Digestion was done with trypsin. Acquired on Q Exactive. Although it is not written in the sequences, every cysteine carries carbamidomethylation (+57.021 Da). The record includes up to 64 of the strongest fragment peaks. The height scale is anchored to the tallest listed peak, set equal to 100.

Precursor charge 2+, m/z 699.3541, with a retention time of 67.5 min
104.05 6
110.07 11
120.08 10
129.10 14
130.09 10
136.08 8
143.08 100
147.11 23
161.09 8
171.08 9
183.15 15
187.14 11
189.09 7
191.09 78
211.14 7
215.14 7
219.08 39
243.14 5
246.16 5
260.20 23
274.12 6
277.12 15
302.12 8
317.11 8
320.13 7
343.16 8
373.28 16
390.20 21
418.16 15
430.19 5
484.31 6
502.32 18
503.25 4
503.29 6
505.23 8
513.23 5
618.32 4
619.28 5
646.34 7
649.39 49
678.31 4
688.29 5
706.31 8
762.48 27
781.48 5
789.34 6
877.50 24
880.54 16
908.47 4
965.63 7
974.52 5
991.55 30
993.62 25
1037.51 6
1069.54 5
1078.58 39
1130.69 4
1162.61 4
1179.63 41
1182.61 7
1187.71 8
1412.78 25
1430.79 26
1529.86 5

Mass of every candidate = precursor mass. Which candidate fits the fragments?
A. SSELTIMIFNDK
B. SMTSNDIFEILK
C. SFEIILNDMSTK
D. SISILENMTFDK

Option B. The b and y ion matches total 1 for A, 12 for B, 1 for C and 1 for D.

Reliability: secure, 99%
Annotation:
104.05	imm(M)
120.08	imm(F)
129.10	y1-H2O
130.09	y1-NH3
147.11	y1
161.09	internal TS-CO
171.08	internal TS-H2O
189.09	internal TS
191.09	a2
215.14	internal EI-CO
219.08	b2
243.14	internal EI
260.20	y2
277.12	internal FE
302.12	b3-H2O
317.11	internal SND
320.13	b3
343.16	internal NDI
373.28	y3
390.20	internal IFE
418.16	internal TSND
430.19	internal SNDI
484.31	y4-H2O
502.32	y4
503.29	internal IFEI
505.23	internal DIFE
649.39	y5
762.48	y6
877.50	y7
974.52	y8-NH3
991.55	y8
1078.58	y9
1179.63	y10